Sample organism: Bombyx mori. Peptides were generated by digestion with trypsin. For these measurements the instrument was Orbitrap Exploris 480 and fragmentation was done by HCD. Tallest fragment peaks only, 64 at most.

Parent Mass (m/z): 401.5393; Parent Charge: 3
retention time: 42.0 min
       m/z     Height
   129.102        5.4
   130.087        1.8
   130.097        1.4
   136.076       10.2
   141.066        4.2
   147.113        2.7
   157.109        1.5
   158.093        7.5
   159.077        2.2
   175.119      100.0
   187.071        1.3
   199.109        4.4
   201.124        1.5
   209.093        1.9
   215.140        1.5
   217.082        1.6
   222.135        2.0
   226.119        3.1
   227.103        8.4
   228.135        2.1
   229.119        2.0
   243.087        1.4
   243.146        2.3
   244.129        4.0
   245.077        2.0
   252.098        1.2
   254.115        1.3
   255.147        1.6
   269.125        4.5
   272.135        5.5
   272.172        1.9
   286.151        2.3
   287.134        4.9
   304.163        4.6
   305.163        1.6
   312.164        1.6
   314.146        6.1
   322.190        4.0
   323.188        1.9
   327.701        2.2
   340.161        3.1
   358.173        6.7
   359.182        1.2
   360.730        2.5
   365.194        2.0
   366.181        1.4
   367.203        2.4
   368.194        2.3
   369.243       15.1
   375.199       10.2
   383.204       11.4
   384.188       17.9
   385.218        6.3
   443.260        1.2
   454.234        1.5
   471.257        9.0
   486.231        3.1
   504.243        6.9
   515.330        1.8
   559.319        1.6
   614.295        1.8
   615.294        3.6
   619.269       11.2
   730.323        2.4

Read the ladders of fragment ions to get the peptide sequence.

Neutral precursor mass: 1201.596 Da, from m/z 401.5393 at charge 3+.

y series (read from the C-terminus; start 19.018, water plus a proton):
y1 175.119: +156.101 = R
y2 304.163: +129.044 = E
y3 375.199: +71.036 = A
y4 504.243: +129.044 = E
y5 619.269: +115.026 = D
End of the y ladder to MH+: 583.33 = an unresolved gap

The b ladder begins at 1.007 (a proton) and is read from the N-terminus:
b2 243.146: +242.139 = tentatively E + L/I, or K + N, order unknown
b3 358.173: +115.027 = D
b4 471.257: +113.084 = L/I

Between the cleavages of b 471.257 and y 619.269, by the precursor mass: 113.08 = L/I

Putting the steps together: <242.139>DLLDEAER. This is not a full sequence. L stands for leucine or isoleucine, which have the same mass.

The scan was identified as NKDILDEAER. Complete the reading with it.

242.139: NK, 242.138 by calculation
The whole peptide comes to 1201.594 Da, against 1201.596 measured.

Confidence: 99%
Fragment ions: {"y1-H2O": 157.109, "y1-NH3": 158.093, "y1": 175.119, "int. DI-CO": 201.124, "int. DE-CO": 217.082, "b2-NH3": 226.119, "int. DI": 229.119, "b2": 243.146, "int. KD": 244.129, "int. DE": 245.077, "y2-H2O": 286.151, "y2-NH3": 287.134, "y2": 304.163, "b3-H2O": 340.161, "b3": 358.173, "y3": 375.199, "a4": 443.260, "b4-NH3": 454.234, "b4": 471.257, "y4-H2O": 486.231, "y4": 504.243, "y5": 619.269}